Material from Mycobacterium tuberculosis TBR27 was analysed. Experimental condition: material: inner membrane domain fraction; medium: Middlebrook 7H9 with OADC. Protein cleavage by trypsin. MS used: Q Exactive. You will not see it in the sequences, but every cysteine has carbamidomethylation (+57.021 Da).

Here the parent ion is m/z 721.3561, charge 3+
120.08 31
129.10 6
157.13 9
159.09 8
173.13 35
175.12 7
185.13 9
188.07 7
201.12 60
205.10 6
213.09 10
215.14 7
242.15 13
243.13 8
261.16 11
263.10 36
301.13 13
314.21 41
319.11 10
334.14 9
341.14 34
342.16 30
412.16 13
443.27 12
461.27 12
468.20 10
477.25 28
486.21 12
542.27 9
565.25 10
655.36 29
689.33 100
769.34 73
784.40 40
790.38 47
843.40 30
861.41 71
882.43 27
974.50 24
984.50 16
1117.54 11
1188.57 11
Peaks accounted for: y4 = 477.25, y6 +PD = 689.33, y7 +T = 790.38, y8 +A = 861.41, y9 +I = 974.50, b2 +IQ = 242.15, b5 +GGW = 542.27, b6 +L = 655.36, b7 +E = 784.40, b10 +FDA = 1117.54, b11 +A = 1188.57, y1-H2O = 129.10, y2-NH3 = 201.12, y8-H2O = 843.40, internal-AI-CO = 157.13, internal-AI = 185.13, internal-PD = 213.09, internal-LE-CO = 215.14, internal-LE = 243.13, internal-FD = 263.10, internal-GGW = 301.13, internal-FDA = 334.14, internal-PDQ = 341.14, immonium F = 120.08, immonium W = 159.09
Putative peptide: IQGGWLEFDAAIATPDQMAK
Match confidence: secure, 99%
Alternative assignments: none found
PTMs: none | Chemical formula: C97H148N24O30S | Theoretical neutral mass: 2161.0514 Da | Precursor mass error: -2.3 ppm | Explained intensity: 66%